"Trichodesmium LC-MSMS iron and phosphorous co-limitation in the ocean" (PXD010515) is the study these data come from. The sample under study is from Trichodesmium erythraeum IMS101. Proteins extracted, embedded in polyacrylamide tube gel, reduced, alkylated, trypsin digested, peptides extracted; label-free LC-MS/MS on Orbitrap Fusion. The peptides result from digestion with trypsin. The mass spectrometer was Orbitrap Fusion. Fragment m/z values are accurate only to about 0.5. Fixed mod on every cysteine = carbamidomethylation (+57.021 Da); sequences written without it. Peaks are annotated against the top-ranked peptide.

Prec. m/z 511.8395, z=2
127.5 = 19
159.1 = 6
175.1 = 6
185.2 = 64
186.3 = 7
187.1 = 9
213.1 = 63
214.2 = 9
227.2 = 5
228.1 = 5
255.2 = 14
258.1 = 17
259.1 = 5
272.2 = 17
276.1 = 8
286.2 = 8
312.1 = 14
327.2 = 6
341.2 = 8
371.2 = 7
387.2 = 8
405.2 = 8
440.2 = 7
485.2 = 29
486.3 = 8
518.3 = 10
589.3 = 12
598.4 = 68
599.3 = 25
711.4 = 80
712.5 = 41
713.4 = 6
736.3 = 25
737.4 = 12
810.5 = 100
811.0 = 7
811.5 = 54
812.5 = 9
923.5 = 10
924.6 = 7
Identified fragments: y1 +R (175.1), y2 +P (272.2), y3 +V (371.2), y4 +N (485.2), y5 +L (598.4), y6 +L (711.4), y7 +V (810.5), y8 +L (923.5), b2 +VL (213.1), b3 +V (312.1), y2-17 (255.2), a2 (185.2), y4 iso1 (486.3), y5 iso1 (599.3), y6 iso1 (712.5), y8 iso1 (924.6)
Best candidate: VLVLLNVPR, probability 0.99
Mods: none; Chemical formula: C48H87N13O11; Explained intensity: 67%; Cleavages seen: 8 of 8; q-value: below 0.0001; Protein: DUF218 domain-containing protein (Tery_4400, Q10WI6); Residues: 152-160; Species: Trichodesmium erythraeum; Precursor neutral mass: 1021.664 Da; Residues whose order the peaks leave open: none